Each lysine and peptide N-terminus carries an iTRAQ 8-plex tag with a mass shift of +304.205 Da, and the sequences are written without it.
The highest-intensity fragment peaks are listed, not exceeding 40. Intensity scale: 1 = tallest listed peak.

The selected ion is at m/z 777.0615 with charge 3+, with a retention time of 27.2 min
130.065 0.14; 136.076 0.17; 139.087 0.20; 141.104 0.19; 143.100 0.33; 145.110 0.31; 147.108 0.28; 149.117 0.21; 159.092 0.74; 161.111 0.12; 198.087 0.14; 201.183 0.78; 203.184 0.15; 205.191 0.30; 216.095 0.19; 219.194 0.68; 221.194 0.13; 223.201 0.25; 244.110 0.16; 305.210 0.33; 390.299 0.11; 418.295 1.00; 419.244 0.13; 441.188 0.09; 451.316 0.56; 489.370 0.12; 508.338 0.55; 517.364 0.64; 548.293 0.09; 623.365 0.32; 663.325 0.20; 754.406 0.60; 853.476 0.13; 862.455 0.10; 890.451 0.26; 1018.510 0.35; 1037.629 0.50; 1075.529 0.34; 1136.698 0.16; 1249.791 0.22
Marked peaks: 159.092 is W immonium; 305.210 is cleaved tag; 451.316 is y1+; 508.338 is y2+; 548.293 is b2+; 623.365 is y3+; 663.325 is b3+; 754.406 is y4+; 853.476 is y5+; 862.455 is a5+; 890.451 is b5+; 1018.510 is b6+; 1075.529 is b7+
Match: NEDNLQGWNTVMDGK (prob. 99%)
Molecular formula: C85[13C]14H157N27[15N]2O33S; Theoretical neutral mass: 2328.1630 Da; Precursor mass error: -0.1 ppm; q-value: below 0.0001; From protein: UMP-CMP kinase (CMPK1, A0A3Q1F6W2); Residues: 118-132; Species: Acanthochromis polyacanthus

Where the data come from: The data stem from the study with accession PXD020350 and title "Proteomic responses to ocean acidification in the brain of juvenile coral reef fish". Sample species: Acanthochromis polyacanthus. The sample: material: whole brain; time: juvenile, 5 weeks old; extract: protein, tryptic peptides, SCX fractionated; mixed channels: control and elevated CO2 (short-term, long-term, inter-generational) for sensitive and tolerant parental phenotypes. Proteins were proteolysed with trypsin. Spectrometer: Q Exactive HF.